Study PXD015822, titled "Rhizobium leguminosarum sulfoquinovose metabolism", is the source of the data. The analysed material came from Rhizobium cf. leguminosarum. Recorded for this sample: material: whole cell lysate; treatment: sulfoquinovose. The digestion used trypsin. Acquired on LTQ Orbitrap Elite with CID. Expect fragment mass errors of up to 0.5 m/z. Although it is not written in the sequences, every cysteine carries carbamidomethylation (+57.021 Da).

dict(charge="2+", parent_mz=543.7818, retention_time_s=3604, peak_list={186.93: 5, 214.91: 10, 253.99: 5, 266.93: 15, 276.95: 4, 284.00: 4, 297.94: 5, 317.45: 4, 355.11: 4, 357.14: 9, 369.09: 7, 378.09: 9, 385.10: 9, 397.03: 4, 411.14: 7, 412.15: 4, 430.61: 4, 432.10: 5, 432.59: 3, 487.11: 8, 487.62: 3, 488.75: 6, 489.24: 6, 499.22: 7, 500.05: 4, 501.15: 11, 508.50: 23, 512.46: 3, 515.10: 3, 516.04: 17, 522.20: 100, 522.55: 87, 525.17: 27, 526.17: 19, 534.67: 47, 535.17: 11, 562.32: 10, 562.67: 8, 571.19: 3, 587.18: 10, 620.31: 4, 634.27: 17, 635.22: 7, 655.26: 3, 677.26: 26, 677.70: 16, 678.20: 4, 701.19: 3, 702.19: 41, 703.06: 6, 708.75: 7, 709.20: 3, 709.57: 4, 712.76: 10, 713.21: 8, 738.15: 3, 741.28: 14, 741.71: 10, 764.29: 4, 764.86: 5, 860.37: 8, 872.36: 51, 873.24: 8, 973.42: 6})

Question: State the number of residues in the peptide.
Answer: A total of 11 residues.

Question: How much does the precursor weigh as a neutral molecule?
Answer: M = (m/z − 1.00728) × 2 = 1085.549 Da.

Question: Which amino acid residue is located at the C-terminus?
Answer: Alanine (A)

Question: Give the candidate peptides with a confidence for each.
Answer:
* LTGIDAFAAHA: very strong, 99%

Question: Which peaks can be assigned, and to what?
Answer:
214.91 → b(2)
253.99 → b(3)-18
297.94 → y(3)
357.14 → a(4)
369.09 → y(4)
385.10 → b(4)
487.11 → y(10)^2
516.04 → y(5)
534.67 → precursor-18^2
571.19 → b(6)
587.18 → y(6)
702.19 → y(7)
703.06 → y(7)+i
860.37 → b(9)
872.36 → y(9)
873.24 → y(9)+i
973.42 → y(10)

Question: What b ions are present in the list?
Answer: b2, b4, b6 and b9.

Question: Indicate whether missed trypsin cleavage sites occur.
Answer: No.

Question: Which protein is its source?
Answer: Probable oxidoreductase (HLI17_09910, A0A7Y2R3D9, Rhizobium laguerreae), residues 309 to 319; it is shared, with other genes numbering 1.